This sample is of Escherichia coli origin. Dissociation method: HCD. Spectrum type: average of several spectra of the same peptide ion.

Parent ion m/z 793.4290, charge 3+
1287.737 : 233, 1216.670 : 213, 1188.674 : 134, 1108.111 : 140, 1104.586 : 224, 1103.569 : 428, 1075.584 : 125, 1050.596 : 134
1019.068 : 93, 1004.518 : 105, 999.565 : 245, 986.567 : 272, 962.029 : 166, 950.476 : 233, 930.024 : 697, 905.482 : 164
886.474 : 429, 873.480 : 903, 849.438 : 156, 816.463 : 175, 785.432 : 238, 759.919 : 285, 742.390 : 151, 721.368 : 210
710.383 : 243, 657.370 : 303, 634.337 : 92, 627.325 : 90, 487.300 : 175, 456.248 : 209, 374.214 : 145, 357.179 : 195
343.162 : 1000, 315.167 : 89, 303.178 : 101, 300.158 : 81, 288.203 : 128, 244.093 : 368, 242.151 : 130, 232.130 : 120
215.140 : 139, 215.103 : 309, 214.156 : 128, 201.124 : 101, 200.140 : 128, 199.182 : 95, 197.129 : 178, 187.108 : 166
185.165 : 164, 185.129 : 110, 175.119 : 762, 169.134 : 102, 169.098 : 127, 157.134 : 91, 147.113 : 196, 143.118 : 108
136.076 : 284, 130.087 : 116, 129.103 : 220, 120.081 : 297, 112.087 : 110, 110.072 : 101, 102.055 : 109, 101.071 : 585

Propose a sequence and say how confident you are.
VDQLINLVGELVITQSM[Oxidation]LAQR with a sodium ion in place of a proton (+21.982 Da); the site is not settled
Chance of being right: 99%
Other possibilities: -

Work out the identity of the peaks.
immonium Q 101.071
immonium R-NH3 112.087
y1 175.119
a2 187.108
b2 215.103
y2 303.178
a3 315.167
b3 343.162
DQL internal 357.179
y3 374.214
b4 456.248
y4 487.300
y5 634.337
y6-CH4SO 657.370
y13-CH4SO^2 710.383
y6 721.368
y13^2 742.390
y7-CH4SO 785.432
y16-CH4SO^2 873.480
y8-CH4SO 886.474
y16^2 905.482
y17-CH4SO^2 930.024
y8 950.476
y17^2 962.029
y9-CH4SO 999.565
a10 1075.584
b10 1103.569
b10 isotope 1104.586
a11 1188.674
b11 1216.670

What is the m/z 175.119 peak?
m/z 175.119 is assigned as y1, that is, the last residue (R), charge 1+.